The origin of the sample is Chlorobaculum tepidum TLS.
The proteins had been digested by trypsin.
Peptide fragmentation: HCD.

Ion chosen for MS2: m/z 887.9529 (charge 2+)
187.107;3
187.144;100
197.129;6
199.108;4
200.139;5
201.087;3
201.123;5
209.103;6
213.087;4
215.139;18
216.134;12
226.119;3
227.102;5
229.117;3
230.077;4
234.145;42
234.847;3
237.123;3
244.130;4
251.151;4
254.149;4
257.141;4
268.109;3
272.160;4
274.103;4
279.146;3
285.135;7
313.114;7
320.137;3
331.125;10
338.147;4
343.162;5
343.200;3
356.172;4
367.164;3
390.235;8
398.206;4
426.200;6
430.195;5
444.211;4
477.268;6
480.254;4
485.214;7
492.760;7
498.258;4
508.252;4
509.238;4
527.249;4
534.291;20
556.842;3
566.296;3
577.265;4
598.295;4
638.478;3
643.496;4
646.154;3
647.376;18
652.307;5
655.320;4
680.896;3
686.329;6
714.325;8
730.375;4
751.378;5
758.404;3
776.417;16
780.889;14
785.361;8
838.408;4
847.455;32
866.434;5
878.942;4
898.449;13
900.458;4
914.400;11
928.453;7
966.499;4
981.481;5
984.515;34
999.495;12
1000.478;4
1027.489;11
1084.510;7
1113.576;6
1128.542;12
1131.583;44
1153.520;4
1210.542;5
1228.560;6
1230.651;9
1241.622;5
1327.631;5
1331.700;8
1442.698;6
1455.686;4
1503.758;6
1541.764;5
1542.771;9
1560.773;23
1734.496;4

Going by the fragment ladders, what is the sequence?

The precursor, m/z 887.9529 with charge state 2+, has neutral mass 1773.891 Da.

Start at 19.018 (water plus a proton) and follow the y series from the C-terminus:
y2 234.145: +215.127 = a gap that fits K + S (order open)
y? 390.235: +156.090 = a gap that fits R, or G + V (order open)
y? 477.268: +87.033 = S
y? 534.291: +57.023 = G
y? 647.376: +113.085 = L/I
y? 776.417: +129.041 = E
y? 847.455: +71.038 = A
y? 984.515: +137.060 = H
y? 1131.583: +147.068 = F
y? 1230.651: +99.068 = V
y? 1331.700: +101.049 = T
y? 1503.758: +172.058 = a gap that fits D + G (order open)
y? 1560.773: +57.015 = G
Whole peptide (MH+) minus the last y ion: 214.13 = a gap that fits L/I + T (order open)

b series, N-terminal residue first, counted from a proton (1.007):
b2 215.139: +214.132 = a gap that fits L/I + T (order open)
b3 272.160: +57.021 = G
b5 444.211: +172.051 = a gap that fits D + G (order open)
b? 928.453: +484.242 = a gap (residues unknown)
b? 999.495: +71.042 = A
b? 1128.542: +129.047 = E
b? 1241.622: +113.080 = L/I
b? 1442.698: +201.076 = a gap that fits N + S (order open)
b? 1541.764: +99.066 = V
Delta (MH+ - H2O - last b): 215.12 = a gap that fits K + S (order open)

Given the precursor mass, the b ion at 1442.698 and the y ion at 390.235 break bonds that are 57.03 apart: G

What the steps support is <gap 214.132>G<gap 172.051>TVFHAELGSGV<gap 215.127>; they leave the rest open. L stands for leucine or isoleucine, which have the same mass.

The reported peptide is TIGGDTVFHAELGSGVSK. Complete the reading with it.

The gap of 214.132 is TI, calculated 214.132.
The gap of 172.051 is GD, calculated 172.048.
The gap of 215.127 is SK, calculated 215.127.
Calculated mass 1773.890 Da; observed 1773.891 Da.

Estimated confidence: 0.99
Interpreted peaks:
* 187.11 = VS internal
* 187.14 = a2
* 197.13 = b2-H2O
* 201.09 = AE internal
* 201.12 = TV internal
* 209.10 = HA internal
* 215.14 = b2
* 216.13 = y2-H2O
* 226.12 = SGV-H2O internal
* 230.08 = GGD internal
* 234.15 = y2
* 244.13 = SGV internal
* 254.15 = b3-H2O
* 257.14 = FH-CO internal
* 272.16 = b3
* 274.10 = GDT internal
* 285.14 = FH internal
* 320.14 = HAE-H2O internal
* 331.13 = GGDT internal
* 338.15 = HAE internal
* 343.16 = IGGD internal
* 356.17 = FHA internal
* 390.24 = y4
* 426.20 = b5-H2O
* 444.21 = b5
* 477.27 = y5
* 485.21 = FHAE internal
* 492.76 = y10 2+
* 527.25 = b6-H2O
* 534.29 = y6
* 566.30 = y11 2+
* 647.38 = y7
* 758.40 = y8-H2O
* 776.42 = y8
* 780.89 = y16 2+
* 847.46 = y9
* 878.94 = p-H2O 2+
* 900.46 = a9
* 928.45 = b9
* 966.50 = y10-H2O
* 981.48 = b10-H2O
* 984.52 = y10
* 999.50 = b10
* 1113.58 = y11-H2O
* 1128.54 = b11
* 1131.58 = y11
* 1230.65 = y12
* 1241.62 = b12
* 1331.70 = y13
* 1442.70 = b15
* 1503.76 = y15
* 1541.76 = b16
* 1542.77 = y16-H2O
* 1560.77 = y16